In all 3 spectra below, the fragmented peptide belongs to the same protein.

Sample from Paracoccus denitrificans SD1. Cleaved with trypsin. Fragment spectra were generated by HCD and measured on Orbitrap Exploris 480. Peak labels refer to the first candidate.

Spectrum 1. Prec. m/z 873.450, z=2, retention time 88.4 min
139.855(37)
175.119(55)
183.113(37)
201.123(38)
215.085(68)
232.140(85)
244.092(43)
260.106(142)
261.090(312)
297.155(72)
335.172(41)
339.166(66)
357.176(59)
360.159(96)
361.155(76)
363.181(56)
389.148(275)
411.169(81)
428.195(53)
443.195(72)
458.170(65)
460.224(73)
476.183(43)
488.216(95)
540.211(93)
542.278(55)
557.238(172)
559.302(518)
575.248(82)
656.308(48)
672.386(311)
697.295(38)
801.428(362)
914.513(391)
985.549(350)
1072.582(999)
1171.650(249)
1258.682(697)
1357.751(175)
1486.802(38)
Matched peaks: 1072.582 is y10, 1258.682 is y12, 559.302 is y5, 914.513 is y8, 801.428 is y7, 985.549 is y9, 261.090 is internal ME, 672.386 is y6, 389.148 is b4, 1171.650 is y11, 1357.751 is y13, 557.238 is b6-H2O, 260.106 is b3, 360.159 is internal MEV, 488.216 is b5, 232.140 is y2, 575.248 is b6, 361.155 is a4, 460.224 is a5, 363.181 is y3, 542.278 is y5-NH3, 175.119 is y1, 656.308 is b7-H2O, 1486.802 is y14
Peptide candidates:
  GAMEVSVSAIELPVMGR (0.99)

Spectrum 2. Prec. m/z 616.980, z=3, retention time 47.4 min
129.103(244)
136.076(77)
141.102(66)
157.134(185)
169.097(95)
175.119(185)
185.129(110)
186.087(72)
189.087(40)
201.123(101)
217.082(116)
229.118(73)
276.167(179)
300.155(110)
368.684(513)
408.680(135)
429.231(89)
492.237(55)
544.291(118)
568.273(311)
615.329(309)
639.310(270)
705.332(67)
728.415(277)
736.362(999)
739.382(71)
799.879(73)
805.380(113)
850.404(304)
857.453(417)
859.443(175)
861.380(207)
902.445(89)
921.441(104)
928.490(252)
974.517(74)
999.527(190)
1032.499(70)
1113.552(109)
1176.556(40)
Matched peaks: 736.362 is y6, 368.684 is y6²⁺, 857.453 is b8, 568.273 is y4, 615.329 is b6, 850.404 is y7, 728.415 is b7, 639.310 is y5, 928.490 is b9, 999.527 is b10, 157.134 is internal IA-CO, 175.119 is y1, 276.167 is y2, 544.291 is b5, 185.129 is internal IA, 921.441 is y8, 169.097 is b2-NH3, 429.231 is b8²⁺, 136.076 is immonium Y, 186.087 is internal AN
Peptide candidates:
  KGNMIALEAANPAYETR (0.99)

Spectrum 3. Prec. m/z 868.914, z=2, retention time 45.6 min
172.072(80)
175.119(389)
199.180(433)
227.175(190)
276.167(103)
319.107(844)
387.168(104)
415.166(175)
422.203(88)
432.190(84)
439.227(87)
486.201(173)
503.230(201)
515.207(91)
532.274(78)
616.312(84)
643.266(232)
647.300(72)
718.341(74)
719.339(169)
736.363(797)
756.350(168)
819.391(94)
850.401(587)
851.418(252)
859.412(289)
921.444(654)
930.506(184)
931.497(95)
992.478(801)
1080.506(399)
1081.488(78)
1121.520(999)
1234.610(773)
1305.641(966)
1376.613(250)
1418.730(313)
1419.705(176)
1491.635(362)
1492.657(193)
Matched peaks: 1121.520 is y10, 1305.641 is y12, 319.107 is b3, 992.478 is y9, 736.363 is y6, 1234.610 is y11, 921.444 is y8, 850.401 is y7, 1080.506 is b11-H2O, 175.119 is y1, 1418.730 is y13, 503.230 is b5, 415.166 is b4-NH3, 486.201 is b5-NH3, 719.339 is y6-NH3, 276.167 is y2, 439.227 is b5-CH4SO, 432.190 is b4, 616.312 is b6, 172.072 is b2, 1081.488 is b11-NH3
Peptide candidates:
  GNM(+15.99)IALEAANPAYETR (0.98)

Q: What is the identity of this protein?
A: LexA repressor (lexA, A1B3Z0).

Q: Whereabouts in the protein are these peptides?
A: GAMEVSVSAIELPVMGR (98-114), KGNMIALEAANPAYETR (196-212), GNMIALEAANPAYETR (197-212).

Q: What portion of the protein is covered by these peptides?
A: 15%, that is 34 of 232 residues.